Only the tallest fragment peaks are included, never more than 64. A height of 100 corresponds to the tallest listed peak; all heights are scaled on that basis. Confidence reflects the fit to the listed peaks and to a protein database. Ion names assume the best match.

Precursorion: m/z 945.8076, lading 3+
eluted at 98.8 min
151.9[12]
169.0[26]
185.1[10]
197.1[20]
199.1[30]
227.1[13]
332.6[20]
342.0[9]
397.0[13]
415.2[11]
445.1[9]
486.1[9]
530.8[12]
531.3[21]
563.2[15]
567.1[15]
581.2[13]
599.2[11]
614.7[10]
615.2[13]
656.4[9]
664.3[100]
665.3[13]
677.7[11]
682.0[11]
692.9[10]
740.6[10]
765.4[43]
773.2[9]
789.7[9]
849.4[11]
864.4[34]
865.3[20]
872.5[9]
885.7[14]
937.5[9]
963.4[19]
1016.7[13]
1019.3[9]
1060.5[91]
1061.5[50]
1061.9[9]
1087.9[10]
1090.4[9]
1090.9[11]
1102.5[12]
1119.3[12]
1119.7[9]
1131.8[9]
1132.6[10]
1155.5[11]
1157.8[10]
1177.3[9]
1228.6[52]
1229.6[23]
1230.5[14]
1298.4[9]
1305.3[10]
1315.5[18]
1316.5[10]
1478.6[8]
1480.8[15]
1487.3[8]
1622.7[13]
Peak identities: 199.1 a2; 227.1 b2; 332.6 y6^2+; 342.0 b3; 567.1 y5; 581.2 b6-H2O; 599.2 b6; 664.3 y6; 665.3 y6 iso1; 765.4 y7; 864.4 y8; 865.3 y8 iso1; 963.4 y9; 1060.5 y10; 1061.5 y10 iso1; 1090.9 y22^2+; 1119.3 y23^2+; 1131.8 y11; 1228.6 y12; 1229.6 y12 iso1; 1305.3 y27^2+; 1315.5 y13; 1316.5 y13 iso1; 1478.6 y14
Rank 1: LLDADAGPNTGGM(ox)GAYSPAPVVTPALHAR
Confidence in the match: 99%
Modified residues: oxidation on M13 | Chemical formula: C123H195N35O40S | Backbone bonds with an ion: 14 of 28 | Protein: Phosphoribosylamine--glycine ligase (purD, Q0KD60) | Position in protein: 216-244 | Measured neutral mass: 2834.401 Da

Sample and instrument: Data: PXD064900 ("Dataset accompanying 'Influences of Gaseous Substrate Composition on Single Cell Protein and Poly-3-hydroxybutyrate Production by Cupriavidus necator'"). This one is from Cupriavidus necator H16. Cupriavidus necator was grown in bioreactors on different H2:CO2 gas ratios (1:1, 3:1, 8:1) to study single cell protein and PHB production. Cell pellets were sampled on days 0, 1 and 7 for label-free proteomics to compare protein expression across gas ratios and time. Sample details: strain: H16 (ATCC 17699); material: cell pellet; medium: defined minimal medium DSM 55 modified. Digestion enzyme: trypsin. Run on Orbitrap Fusion Lumos. Fragment m/z values are accurate only to about 0.5.